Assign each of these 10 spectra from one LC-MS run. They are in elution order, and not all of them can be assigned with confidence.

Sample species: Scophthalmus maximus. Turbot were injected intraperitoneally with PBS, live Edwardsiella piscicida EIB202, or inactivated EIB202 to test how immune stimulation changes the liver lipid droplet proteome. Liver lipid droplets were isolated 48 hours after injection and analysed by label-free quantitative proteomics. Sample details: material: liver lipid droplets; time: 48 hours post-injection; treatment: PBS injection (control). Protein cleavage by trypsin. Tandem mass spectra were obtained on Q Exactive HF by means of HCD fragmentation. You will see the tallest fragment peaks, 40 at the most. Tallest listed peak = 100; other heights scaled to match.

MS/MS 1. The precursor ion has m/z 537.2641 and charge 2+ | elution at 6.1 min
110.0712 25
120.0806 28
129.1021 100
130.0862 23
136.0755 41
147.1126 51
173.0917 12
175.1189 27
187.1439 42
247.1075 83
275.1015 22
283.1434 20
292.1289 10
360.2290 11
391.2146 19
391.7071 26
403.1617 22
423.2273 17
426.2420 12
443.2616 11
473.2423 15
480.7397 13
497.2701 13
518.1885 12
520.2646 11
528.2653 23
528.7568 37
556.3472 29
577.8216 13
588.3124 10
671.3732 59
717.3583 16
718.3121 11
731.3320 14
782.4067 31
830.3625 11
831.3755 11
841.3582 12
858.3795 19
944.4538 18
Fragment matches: y1 +K = 147.1126, y7 = 858.3795, y1-H2O = 129.1021, y1-NH3 = 130.0862, y7-NH3 = 841.3582, a2 = 187.1439, imm. H = 110.0712
Assignment: TLQEHMEGK via the M+1 peak (45%)
Neutral mass: 1072.514 Da (M+1 peak)

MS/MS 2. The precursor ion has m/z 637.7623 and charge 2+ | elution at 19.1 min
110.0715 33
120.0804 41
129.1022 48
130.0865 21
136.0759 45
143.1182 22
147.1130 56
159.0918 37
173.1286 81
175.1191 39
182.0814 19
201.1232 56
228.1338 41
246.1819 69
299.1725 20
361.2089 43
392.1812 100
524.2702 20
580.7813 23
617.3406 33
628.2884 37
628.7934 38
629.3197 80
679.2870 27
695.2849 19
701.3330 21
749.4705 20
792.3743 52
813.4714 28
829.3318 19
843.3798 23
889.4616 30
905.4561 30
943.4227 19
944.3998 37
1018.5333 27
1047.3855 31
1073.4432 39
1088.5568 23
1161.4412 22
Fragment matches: y1 +Y = 182.0814, y6 = 829.3318, y8 +AM[+15.9949] = 1047.3855, y9 +N = 1161.4412, b2 +IN = 228.1338, b3 +A = 299.1725, b8-H2O = 944.3998, imm. H = 110.0715, imm. Y = 136.0759
Assignment: INAM[+15.9949]YDHTMY (95%)
Precursor error: -0.5 ppm
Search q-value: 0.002
Neutral mass: 1273.510 Da
Termini: one end was not made by the enzyme

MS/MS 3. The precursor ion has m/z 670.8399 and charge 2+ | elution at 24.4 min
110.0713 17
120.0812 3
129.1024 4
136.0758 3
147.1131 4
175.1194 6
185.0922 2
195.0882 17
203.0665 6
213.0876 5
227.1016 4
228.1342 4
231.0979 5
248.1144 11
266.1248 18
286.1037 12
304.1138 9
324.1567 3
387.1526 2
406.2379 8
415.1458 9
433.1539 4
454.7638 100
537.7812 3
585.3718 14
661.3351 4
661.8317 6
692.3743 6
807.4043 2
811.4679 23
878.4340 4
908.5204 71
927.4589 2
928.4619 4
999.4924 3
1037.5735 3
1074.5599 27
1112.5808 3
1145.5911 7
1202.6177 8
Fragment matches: y1 +R = 175.1194, y6 = 692.3743, y7 +D = 807.4043, y8 +A = 878.4340, y10 +PV = 1074.5599, y10^2 = 537.7812, y11 +A = 1145.5911, y12 +G = 1202.6177, b2 +HG = 195.0882, b3 +A = 266.1248, b3-H2O = 248.1144, precursor-H2O^2 = 661.3351, precursor-NH3^2 = 661.8317, imm. H = 110.0713, imm. F = 120.0812
Assignment: HGAPVADGEAFLR via the M+1 peak (99%)
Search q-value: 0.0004
Neutral mass: 1339.665 Da (M+1 peak)

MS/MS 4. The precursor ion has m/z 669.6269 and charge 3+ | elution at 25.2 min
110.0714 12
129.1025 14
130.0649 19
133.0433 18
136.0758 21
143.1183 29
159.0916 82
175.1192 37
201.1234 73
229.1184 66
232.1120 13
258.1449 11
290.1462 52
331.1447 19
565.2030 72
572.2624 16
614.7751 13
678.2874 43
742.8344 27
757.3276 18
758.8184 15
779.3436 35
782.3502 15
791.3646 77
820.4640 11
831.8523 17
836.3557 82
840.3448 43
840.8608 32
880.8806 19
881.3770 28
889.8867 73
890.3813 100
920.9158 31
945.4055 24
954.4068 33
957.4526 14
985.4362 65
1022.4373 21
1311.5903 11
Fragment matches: y1 +R = 175.1192, y2 +D = 290.1462, y4 +C[+57.0215]D = 565.2030, y5 +I = 678.2874, y6 +T = 779.3436, y7 +G = 836.3557, y8 +W = 1022.4373, y12^2 = 758.8184, y13^2 +Y = 840.3448, y14^2 +V = 889.8867, y15^2 +E = 954.4068, b2 +VE = 229.1184, b8 = 985.4362, b10^2 +WG = 614.7751, y14-H2O^2 = 880.8806, y14-NH3^2 = 881.3770, y15-H2O^2 = 945.4055, b6-H2O = 782.3502, b11-H2O = 1311.5903, a2 = 201.1234, imm. H = 110.0714, imm. C(cam) = 133.0433, imm. Y = 136.0758, imm. W = 159.0916, y14^2 isotope = 890.3813
Assignment: VEVYH[+57.0215]DGQWGTIC[+57.0215]DDR (60%); or VEVYHD[+57.0215]GQWGTIC[+57.0215]DDR (10%)
Too few site-determining ions to place the modification firmly.
Neutral mass: 2005.859 Da

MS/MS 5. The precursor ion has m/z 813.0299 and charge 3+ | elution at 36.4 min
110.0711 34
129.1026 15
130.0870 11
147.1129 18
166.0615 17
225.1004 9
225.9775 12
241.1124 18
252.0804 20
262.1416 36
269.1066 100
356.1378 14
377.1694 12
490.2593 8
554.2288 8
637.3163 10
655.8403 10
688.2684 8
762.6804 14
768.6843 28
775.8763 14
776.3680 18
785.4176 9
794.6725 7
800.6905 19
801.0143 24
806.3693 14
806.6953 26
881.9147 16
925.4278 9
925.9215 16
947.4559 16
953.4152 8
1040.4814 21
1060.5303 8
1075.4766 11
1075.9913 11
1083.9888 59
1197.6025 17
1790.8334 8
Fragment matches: y1 +K = 147.1129, y2 +D = 262.1416, y3 +D = 377.1694, y4 +L = 490.2593, y5 +F = 637.3163, y7 +YF = 947.4559, y8 +I = 1060.5303, y9 +H = 1197.6025, y12^2 +THD = 775.8763, y14^2 +PD = 881.9147, y15^2 +S = 925.4278, y17^2 +TE = 1040.4814, y18^2 +S = 1083.9888, y19^3 +H = 768.6843, b2 +MH = 269.1066, b3 +S = 356.1378, b12^2 = 688.2684, y1-H2O = 129.1026, y1-NH3 = 130.0870, y18-NH3^2 = 1075.4766, a2 = 241.1124, precursor-H2O^3 = 806.3693, precursor-NH3^3 = 806.6953, int(HS) = 225.1004, imm. H = 110.0711, y15^2 isotope = 925.9215
Assignment: MHSTESPDTHDHIYFFLDDK via the M+2 peak (99%)
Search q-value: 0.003
Neutral mass: 2436.068 Da (M+2 peak)

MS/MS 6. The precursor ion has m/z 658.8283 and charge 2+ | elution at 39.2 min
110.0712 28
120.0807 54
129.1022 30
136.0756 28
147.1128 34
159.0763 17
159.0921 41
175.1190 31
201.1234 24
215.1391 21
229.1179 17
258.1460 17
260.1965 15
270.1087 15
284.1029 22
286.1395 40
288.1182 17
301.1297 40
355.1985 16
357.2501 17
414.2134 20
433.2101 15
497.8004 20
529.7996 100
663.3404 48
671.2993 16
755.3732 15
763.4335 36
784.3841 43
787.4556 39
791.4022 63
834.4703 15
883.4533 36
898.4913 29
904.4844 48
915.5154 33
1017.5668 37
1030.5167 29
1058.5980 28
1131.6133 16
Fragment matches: y1 +K = 147.1128, y5 = 671.2993, y6 +L = 784.3841, y7 +V = 883.4533, y8 +F = 1030.5167, b3 +DGL = 286.1395, b4 +F = 433.2101, y1-H2O = 129.1022, a3 = 258.1460, imm. H = 110.0712, imm. F = 120.0807
Assignment: DGLFVLEEEHK via the M+1 peak (80%)
Neutral mass: 1315.642 Da (M+1 peak)

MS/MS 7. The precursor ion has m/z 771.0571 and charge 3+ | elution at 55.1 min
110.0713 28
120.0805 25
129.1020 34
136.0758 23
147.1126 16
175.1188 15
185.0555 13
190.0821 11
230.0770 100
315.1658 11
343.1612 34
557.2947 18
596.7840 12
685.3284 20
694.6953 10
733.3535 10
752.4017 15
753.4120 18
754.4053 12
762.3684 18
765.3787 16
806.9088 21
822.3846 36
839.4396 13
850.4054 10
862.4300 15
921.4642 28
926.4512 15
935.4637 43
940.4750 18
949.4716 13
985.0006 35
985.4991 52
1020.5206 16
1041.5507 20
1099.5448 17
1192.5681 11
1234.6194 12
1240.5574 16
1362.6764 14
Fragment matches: y1 +K = 147.1126, y5 = 685.3284, y6 +H = 822.3846, y7 +V = 921.4642, y8 +V = 1020.5206, y10 +DV = 1234.6194, y11 +Q = 1362.6764, y13^2 +HI = 806.9088, y15^2 +EQ = 935.4637, y16^2 +V = 985.0006, y17^2 +L = 1041.5507, y17^3 = 694.6953, b2 +NN[+0.9840] = 230.0770, b3 +L = 343.1612, b8 = 949.4716, b10 +QD = 1192.5681, b10^2 = 596.7840, y1-H2O = 129.1020, y14-NH3^2 = 862.4300, y15-H2O^2 = 926.4512, a3 = 315.1658, precursor-NH3^3 = 765.3787, imm. H = 110.0713, imm. F = 120.0805, imm. Y = 136.0758, y16^2 isotope = 985.4991
Assignment: NN[+0.9840]LVEQHIQDVVVHYNFNK (50%); or N[+0.9840]NLVEQHIQDVVVHYNFNK (50%)
Too few site-determining ions to place the modification firmly.
Neutral mass: 2310.149 Da

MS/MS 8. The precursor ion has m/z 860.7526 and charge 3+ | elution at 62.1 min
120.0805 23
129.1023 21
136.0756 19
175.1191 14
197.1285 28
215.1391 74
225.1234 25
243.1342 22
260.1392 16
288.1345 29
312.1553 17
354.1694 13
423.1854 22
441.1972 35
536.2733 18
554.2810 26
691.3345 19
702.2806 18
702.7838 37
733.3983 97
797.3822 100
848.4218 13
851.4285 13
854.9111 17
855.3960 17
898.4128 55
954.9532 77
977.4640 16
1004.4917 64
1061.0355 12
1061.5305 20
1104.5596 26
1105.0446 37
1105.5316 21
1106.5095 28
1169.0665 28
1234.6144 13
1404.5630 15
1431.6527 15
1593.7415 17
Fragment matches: y1 +R = 175.1191, y6 = 733.3983, y7 +D = 848.4218, y8 +E = 977.4640, y9 +E = 1106.5095, y10 +K = 1234.6144, y11^2 +F = 691.3345, y13 +PD = 1593.7415, y13^2 = 797.3822, y14^2 +D = 854.9111, y15^2 +S = 898.4128, y16^2 +L = 954.9532, y17^2 +V = 1004.4917, y18^2 +L = 1061.0355, y19^2 +S = 1104.5596, y20^2 +E = 1169.0665, b2 +EI = 243.1342, b2-H2O = 225.1234, b3-H2O = 354.1694, b4-H2O = 441.1972, b5-H2O = 554.2810, a2 = 215.1391, imm. F = 120.0805, y18^2 isotope = 1061.5305
Assignment: EIESLVLSDPDFKEEDPNFLSR via the M+1 peak (99%)
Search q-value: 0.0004
Neutral mass: 2579.236 Da (M+1 peak)

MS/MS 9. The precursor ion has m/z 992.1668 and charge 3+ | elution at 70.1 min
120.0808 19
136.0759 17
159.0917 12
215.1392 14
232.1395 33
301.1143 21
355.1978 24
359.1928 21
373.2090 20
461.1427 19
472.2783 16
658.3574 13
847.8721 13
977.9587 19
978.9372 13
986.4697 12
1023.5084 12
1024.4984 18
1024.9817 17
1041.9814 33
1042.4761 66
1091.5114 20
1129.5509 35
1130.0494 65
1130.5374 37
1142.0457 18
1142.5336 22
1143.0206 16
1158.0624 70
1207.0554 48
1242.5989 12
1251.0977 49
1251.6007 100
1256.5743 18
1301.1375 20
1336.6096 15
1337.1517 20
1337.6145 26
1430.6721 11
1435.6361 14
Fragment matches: y13 = 1430.6721, y21^2 = 1129.5509, y22^2 +G = 1158.0624, y23^2 +W = 1251.0977, b2 +IT = 215.1392, b4 +SA = 373.2090, b5 +V = 472.2783, b6 +W = 658.3574, b4-H2O = 355.1978, int(ENG) = 301.1143, int(TSAV) = 359.1928, imm. F = 120.0808, imm. W = 159.0917, y21^2 isotope = 1130.0494, y23^2 isotope = 1251.6007
Assignment: ITSAVWGPLGEFVNAGHENGEINQFSAK via the M+2 peak (60%)
Neutral mass: 2973.479 Da (M+2 peak)

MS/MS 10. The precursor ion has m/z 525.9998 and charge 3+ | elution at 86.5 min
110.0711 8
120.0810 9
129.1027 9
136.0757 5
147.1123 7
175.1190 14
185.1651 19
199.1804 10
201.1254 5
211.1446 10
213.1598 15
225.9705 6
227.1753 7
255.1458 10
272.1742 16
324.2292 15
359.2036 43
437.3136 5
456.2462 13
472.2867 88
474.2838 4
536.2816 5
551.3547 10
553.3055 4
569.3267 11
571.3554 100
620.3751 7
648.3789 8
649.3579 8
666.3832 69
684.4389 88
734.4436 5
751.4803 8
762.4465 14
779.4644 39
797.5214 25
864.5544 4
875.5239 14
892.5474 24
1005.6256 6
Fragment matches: y1 +R = 175.1190, y2 +P = 272.1742, y3 +S = 359.2036, y4 +L = 472.2867, y5 +V = 571.3554, y6 +I = 684.4389, y7 +L = 797.5214, b2 +PL = 211.1446, b3 +L = 324.2292, b4 +L = 437.3136, b5 +N = 551.3547, b6 +D = 666.3832, b7 +L = 779.4644, b8 +L = 892.5474, b9 +I = 1005.6256, y2-NH3 = 255.1458, b6-H2O = 648.3789, b6-NH3 = 649.3579, b7-NH3 = 762.4465, b8-NH3 = 875.5239, a8 = 864.5544, int(IV-CO) = 185.1651, int(LL-CO) = 199.1804, int(IV) = 213.1598, int(LL) = 227.1753, int(LLND) = 456.2462
Assignment: PLLLNDLLIVLSPR (99%)
Precursor error: +1.0 ppm
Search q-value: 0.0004
Neutral mass: 1574.978 Da